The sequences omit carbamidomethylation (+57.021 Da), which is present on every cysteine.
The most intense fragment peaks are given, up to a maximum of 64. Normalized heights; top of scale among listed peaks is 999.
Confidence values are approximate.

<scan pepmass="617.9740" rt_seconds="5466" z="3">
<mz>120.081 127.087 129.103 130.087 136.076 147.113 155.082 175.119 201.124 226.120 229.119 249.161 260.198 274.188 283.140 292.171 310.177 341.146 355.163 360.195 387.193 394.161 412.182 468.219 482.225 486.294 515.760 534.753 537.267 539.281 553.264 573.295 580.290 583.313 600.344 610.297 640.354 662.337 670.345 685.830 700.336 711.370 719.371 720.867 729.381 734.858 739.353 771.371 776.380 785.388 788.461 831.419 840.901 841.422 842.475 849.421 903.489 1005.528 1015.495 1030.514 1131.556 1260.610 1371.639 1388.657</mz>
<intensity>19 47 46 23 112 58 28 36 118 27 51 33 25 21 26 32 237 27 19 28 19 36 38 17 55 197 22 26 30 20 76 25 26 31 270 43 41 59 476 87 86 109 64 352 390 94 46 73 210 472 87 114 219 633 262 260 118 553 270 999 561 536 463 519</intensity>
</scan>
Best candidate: GPQETPARPFAFAGDYK
Probability: 99%
Mods: none
Chemical formula: C85H122N22O25
Monoisotopic mass: 1850.8951 Da
Bonds covered: 11 of 16
Protein: Putative transmembrane protein (BN1205_097110, B6K8Z6)
Species: Toxoplasma gondii
Stretches of unproven order: G1-P2, P6-R8, P9-F10, G14-D15
Peak annotations: [(120.08, "immonium F"), (127.09, "a2"), (129.10, "y1-18"), (130.09, "y1-17"), (136.08, "immonium Y"), (147.11, "y1"), (155.08, "b2"), (283.14, "b3"), (310.18, "y2"), (355.16, "int PQE"), (412.18, "b4"), (482.23, "y4"), (553.26, "y5"), (640.35, "int PARPFA"), (670.35, "y12^2"), (700.34, "y6"), (720.87, "y13^2"), (771.37, "y7"), (776.38, "y14-18^2"), (785.39, "y14^2"), (840.90, "y15-17^2"), (849.42, "y15^2"), (1015.50, "y9")]

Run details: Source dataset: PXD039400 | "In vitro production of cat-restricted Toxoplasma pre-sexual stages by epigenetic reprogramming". Organisms in this study: Homo sapiens and Toxoplasma gondii RH. Proteolysis was carried out with trypsin. MS instrument: Q Exactive HF.